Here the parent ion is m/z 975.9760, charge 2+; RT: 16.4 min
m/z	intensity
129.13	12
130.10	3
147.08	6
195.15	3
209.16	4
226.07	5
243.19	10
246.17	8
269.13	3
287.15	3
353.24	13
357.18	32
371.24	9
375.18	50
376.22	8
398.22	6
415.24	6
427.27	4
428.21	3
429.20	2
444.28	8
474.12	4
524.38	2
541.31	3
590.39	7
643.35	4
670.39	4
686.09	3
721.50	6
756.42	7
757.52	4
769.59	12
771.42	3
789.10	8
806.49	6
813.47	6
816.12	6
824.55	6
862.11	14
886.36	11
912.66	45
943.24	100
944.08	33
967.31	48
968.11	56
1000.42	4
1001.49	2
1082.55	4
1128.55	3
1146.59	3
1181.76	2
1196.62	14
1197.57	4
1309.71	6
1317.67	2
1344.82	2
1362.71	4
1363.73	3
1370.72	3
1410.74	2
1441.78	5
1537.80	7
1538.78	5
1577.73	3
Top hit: NKQGLETDNKELAC(diox)EVK
Confidence in the match: 90%
Alternatives: none
Modifications: dioxidation on C14; Theoretical neutral mass: 1949.9364 Da; Share of listed intensity explained: 38%; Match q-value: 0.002; Source protein: Myosin-10 (Myh10, Q61879); Residues: 1225-1241; Protein's organism: Mus musculus; Measured neutral mass: 1949.937 Da; Residues the ladder does not order: N1-K2, E11-L12
Assigned peaks: 375.18 [y3] | 967.31 [precursor-H2O++] | 357.18 [y3-H2O] | 353.24 [b3-H2O] | 129.13 [y1-H2O] | 886.36 [b8] | 243.19 [b2] | 371.24 [b3] | 789.10 [b14++] | 376.22 [y3 iso1] | 246.17 [y2] | 147.08 [y1] | 1441.78 [b13] | 226.07 [b2-NH3] | 670.39 [b6] | 1000.42 [b9] | 428.21 [b4] | 1128.55 [b10] | 1370.72 [b12] | 771.42 [b7] | 541.31 [b5] | 1410.74 [y12] | 1001.49 [b9 iso1]

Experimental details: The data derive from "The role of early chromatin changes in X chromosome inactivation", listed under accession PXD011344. The sample originates from Mus musculus. Experimental condition: strain: TX1072 female embryonic stem cell line or derived clone; material: embryonic stem cell nuclear extract; extract: anti-FLAG immunoprecipitation, on-bead digest. The proteins had been digested by trypsin. The instrument was Orbitrap Fusion, and the fragmentation method was HCD. MS2 resolution: low (0.5 m/z tolerance).